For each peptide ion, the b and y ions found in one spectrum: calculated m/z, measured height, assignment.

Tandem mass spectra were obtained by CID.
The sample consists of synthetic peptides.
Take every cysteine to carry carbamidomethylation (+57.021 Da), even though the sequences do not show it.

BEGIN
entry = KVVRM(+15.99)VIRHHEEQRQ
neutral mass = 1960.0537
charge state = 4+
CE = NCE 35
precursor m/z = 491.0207
idx	mz	Height (%)	Annotation
1	147.076	2.1	y1
2	152.092	0.1	y2²⁺
3	161.785	0.1	b4³⁺
4	216.122	0.3	y3²⁺
5	228.171	0.7	b2
6	242.174	2.1	b4²⁺
7	243.820	0.2	b6³⁺
8	276.132	0.1	y6³⁺
9	303.178	8.6	y2
10	315.691	0.8	b5²⁺
11	321.818	0.5	y7³⁺
12	333.548	1.4	b8³⁺
13	345.164	2.8	y5²⁺
14	365.226	1.1	b6²⁺
15	373.852	1.3	y8³⁺
16	379.234	5.2	b9³⁺
17	411.546	1.7	y9³⁺
18	413.694	68.1	y6²⁺
19	421.768	1.4	b7²⁺
20	424.921	0.5	b10³⁺
21	431.236	34.3	y3
22	444.569	1.6	y10³⁺
23	493.581	0.2	y11³⁺
24	499.818	4.8	b8²⁺
25	510.949	10.1	b12³⁺
26	545.615	6.8	y12³⁺
27	553.635	6.5	b13³⁺
28	560.274	100.0	y8²⁺
29	560.279	100.0	y4
30	568.348	26.5	b9²⁺
31	605.669	30.3	b14³⁺
32	616.816	8.9	y9²⁺
33	630.376	0.7	b5
34	636.877	13.1	b10²⁺
35	666.350	8.0	y10²⁺
36	689.321	17.0	y5
37	729.444	0.3	b6
38	739.868	5.9	y11²⁺
39	765.920	0.9	b12²⁺
40	826.380	2.0	y6
41	829.949	0.4	b13²⁺
42	842.528	0.3	b7
43	867.452	0.1	y13²⁺
44	963.439	0.9	y7
END

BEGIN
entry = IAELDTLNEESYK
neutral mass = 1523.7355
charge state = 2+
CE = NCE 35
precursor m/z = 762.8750
idx	mz	Height (%)	Annotation
1	310.176	6.1	y2
2	314.171	21.9	b3
3	385.172	0.2	y6²⁺
4	397.208	21.9	y3
5	427.255	16.6	b4
6	492.238	1.2	y8²⁺
7	526.251	19.8	y4
8	542.282	20.7	b5
9	549.751	1.7	y9²⁺
10	606.293	3.7	y10²⁺
11	643.330	18.6	b6
12	655.293	22.3	y5
13	670.814	28.3	y11²⁺
14	706.333	13.0	y12²⁺
15	756.414	0.1	b7
16	769.336	67.6	y6
17	870.457	6.8	b8
18	882.420	40.6	y7
19	983.468	64.5	y8
20	999.499	9.6	b9
21	1098.495	100.0	y9
22	1128.542	13.8	b10
23	1211.579	42.5	y10
24	1215.574	4.4	b11
25	1340.622	20.5	y11
26	1378.637	4.5	b12
27	1411.659	5.0	y12
END

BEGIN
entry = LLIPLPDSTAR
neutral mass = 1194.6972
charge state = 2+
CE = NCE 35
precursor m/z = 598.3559
idx	mz	Height (%)	Annotation
1	175.119	0.1	y1
2	227.175	22.1	b2
3	246.156	0.1	y2
4	323.661	0.4	y6²⁺
5	340.259	20.4	b3
6	347.204	0.1	y3
7	380.203	0.2	y7²⁺
8	428.730	23.3	y8²⁺
9	434.236	0.3	y4
10	437.312	0.6	b4
11	485.272	23.6	y9²⁺
12	541.814	0.3	y10²⁺
13	550.396	3.1	b5
14	646.315	7.6	y6
15	647.449	1.2	b6
16	759.400	0.7	y7
17	762.476	0.1	b7
18	849.508	0.1	b8
19	856.452	100.0	y8
20	950.556	0.1	b9
21	969.536	4.9	y9
22	1021.593	0.1	b10
23	1082.620	0.1	y10
END

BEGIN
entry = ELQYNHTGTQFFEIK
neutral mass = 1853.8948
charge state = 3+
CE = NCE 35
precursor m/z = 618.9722
idx	mz	Height (%)	Annotation
1	243.134	1.1	b2
2	260.197	4.0	y2
3	342.192	1.8	y5²⁺
4	371.193	2.1	b3
5	389.239	2.3	y3
6	406.221	3.2	y6²⁺
7	443.706	0.5	b7²⁺
8	456.745	4.3	y7²⁺
9	472.217	0.6	b8²⁺
10	485.256	0.8	y8²⁺
11	522.741	1.3	b9²⁺
12	534.256	0.8	b4
13	535.779	1.9	y9²⁺
14	536.308	8.9	y4
15	586.770	2.0	b10²⁺
16	604.309	10.2	y10²⁺
17	648.299	0.7	b5
18	660.304	0.6	b11²⁺
19	661.330	49.1	y11²⁺
20	683.376	17.9	y5
21	742.862	100.0	y12²⁺
22	785.358	1.0	b6
23	798.360	10.1	b13²⁺
24	806.891	28.1	y13²⁺
25	811.435	8.3	y6
26	854.902	1.1	b14²⁺
27	863.433	0.5	y14²⁺
28	886.405	0.1	b7
29	912.483	2.1	y7
30	943.427	0.2	b8
31	969.504	1.2	y8
32	1044.474	0.7	b9
33	1070.552	1.0	y9
34	1207.611	0.3	y10
END

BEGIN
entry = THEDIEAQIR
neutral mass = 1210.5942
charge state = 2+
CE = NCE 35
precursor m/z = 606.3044
idx	mz	Height (%)	Annotation
1	175.119	0.8	y1
2	239.114	36.5	b2
3	288.203	3.1	y2
4	363.159	0.1	b6²⁺
5	365.216	0.1	y6²⁺
6	368.156	18.8	b3
7	398.677	0.5	b7²⁺
8	416.262	4.7	y3
9	462.707	0.2	b8²⁺
10	483.183	13.6	b4
11	487.251	21.2	y8²⁺
12	487.299	21.2	y4
13	555.781	43.8	y9²⁺
14	596.267	8.0	b5
15	616.341	29.2	y5
16	725.310	11.1	b6
17	729.425	20.5	y6
18	796.347	3.8	b7
19	844.452	48.0	y7
20	924.406	4.1	b8
21	973.495	100.0	y8
22	1037.490	4.2	b9
23	1110.554	0.2	y9
END

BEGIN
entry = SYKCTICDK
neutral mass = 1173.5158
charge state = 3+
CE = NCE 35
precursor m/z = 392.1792
idx	mz	Height (%)	Annotation
1	131.574	0.1	y2²⁺
2	147.113	1.9	y1
3	211.589	2.9	y3²⁺
4	251.103	9.8	b2
5	262.140	2.1	y2
6	268.131	3.8	y4²⁺
7	270.118	2.7	b4²⁺
8	318.655	2.3	y5²⁺
9	320.642	9.1	b5²⁺
10	377.184	25.9	b6²⁺
11	379.198	1.0	b3
12	422.170	100.0	y3
13	457.199	0.1	b7²⁺
14	462.717	69.8	y7²⁺
15	514.712	3.3	b8²⁺
16	535.254	13.0	y4
17	539.228	2.9	b4
18	544.249	12.0	y8²⁺
19	636.302	2.3	y5
20	640.276	14.6	b5
21	753.360	1.1	b6
22	796.333	0.7	y6
END

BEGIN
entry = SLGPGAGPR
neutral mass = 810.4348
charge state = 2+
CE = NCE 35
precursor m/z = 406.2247
idx	mz	Height (%)	Annotation
1	175.119	0.5	y1
2	200.619	0.5	y4²⁺
3	201.123	34.1	b2
4	229.130	0.3	y5²⁺
5	258.145	10.4	b3
6	272.172	1.9	y2
7	277.656	24.1	y6²⁺
8	306.167	72.8	y7²⁺
9	329.193	16.9	y3
10	355.198	0.6	b4
11	362.709	4.0	y8²⁺
12	400.230	2.2	y4
13	412.219	0.6	b5
14	457.252	6.2	y5
15	483.256	8.3	b6
16	540.278	1.0	b7
17	554.305	21.0	y6
18	611.326	100.0	y7
19	637.330	0.2	b8
20	724.410	0.1	y8
END

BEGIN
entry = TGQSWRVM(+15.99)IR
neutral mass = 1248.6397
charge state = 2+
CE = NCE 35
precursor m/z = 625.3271
idx	mz	Height (%)	Annotation
1	175.119	4.3	y1
2	287.135	11.2	b3
3	288.203	34.1	y2
4	374.167	21.3	b4
5	408.212	4.6	b7²⁺
6	435.238	18.3	y3
7	438.747	9.8	y6²⁺
8	481.729	9.0	b8²⁺
9	534.307	51.7	y4
10	538.271	8.2	b9²⁺
11	546.293	20.3	y8²⁺
12	560.246	100.0	b5
13	574.803	27.9	y9²⁺
14	690.408	3.8	y5
15	716.347	33.7	b6
16	815.416	29.3	b7
17	876.487	11.8	y6
18	962.451	40.1	b8
19	963.519	26.5	y7
20	1075.535	47.5	b9
21	1148.599	0.5	y9
END

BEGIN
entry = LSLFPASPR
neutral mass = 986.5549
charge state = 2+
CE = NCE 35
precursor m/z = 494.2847
idx	mz	Height (%)	Annotation
1	175.119	0.1	y1
2	201.123	3.8	b2
3	215.624	0.1	y4²⁺
4	264.150	6.4	y5²⁺
5	272.172	2.2	y2
6	314.207	6.7	b3
7	337.685	3.2	y6²⁺
8	359.204	2.5	y3
9	394.227	5.9	y7²⁺
10	430.241	2.2	y4
11	437.743	0.7	y8²⁺
12	461.276	36.4	b4
13	527.294	100.0	y5
14	558.329	1.1	b5
15	629.366	1.4	b6
16	674.362	24.0	y6
17	716.398	1.6	b7
18	787.446	13.6	y7
19	813.451	0.8	b8
20	874.478	2.0	y8
END